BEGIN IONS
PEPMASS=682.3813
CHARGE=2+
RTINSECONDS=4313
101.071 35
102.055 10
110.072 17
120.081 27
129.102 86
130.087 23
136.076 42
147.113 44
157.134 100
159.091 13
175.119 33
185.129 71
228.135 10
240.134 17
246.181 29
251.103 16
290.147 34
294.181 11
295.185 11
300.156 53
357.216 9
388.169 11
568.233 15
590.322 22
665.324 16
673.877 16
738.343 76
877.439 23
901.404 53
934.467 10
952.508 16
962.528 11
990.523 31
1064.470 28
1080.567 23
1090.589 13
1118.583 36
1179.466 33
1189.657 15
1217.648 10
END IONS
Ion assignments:
m/z 147.11: y1
m/z 246.18: y2
m/z 952.51: y8
m/z 1080.57: y9
m/z 590.32: y10²⁺
m/z 185.13: b2
m/z 877.44: b8
m/z 990.52: b9
m/z 1118.58: b10
m/z 1217.65: b11
m/z 129.10: y1-H2O
m/z 130.09: y1-NH3
m/z 357.22: y3-NH3
m/z 157.13: a2
m/z 962.53: a9
m/z 1090.59: a10
m/z 1189.66: a11
m/z 101.07: immonium Q
Top hit: ALVQNDTLLQVK plus a sodium ion in place of a proton (+21.982 Da), site not determined
How sure: 0.90
Competing matches: -
Species: Homo sapiens
Measured neutral mass: 1362.748 Da

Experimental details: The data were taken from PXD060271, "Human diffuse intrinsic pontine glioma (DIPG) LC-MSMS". Species sampled: Homo sapiens. The digesting enzyme was trypsin. How were the spectra acquired? On Q Exactive HF, using HCD.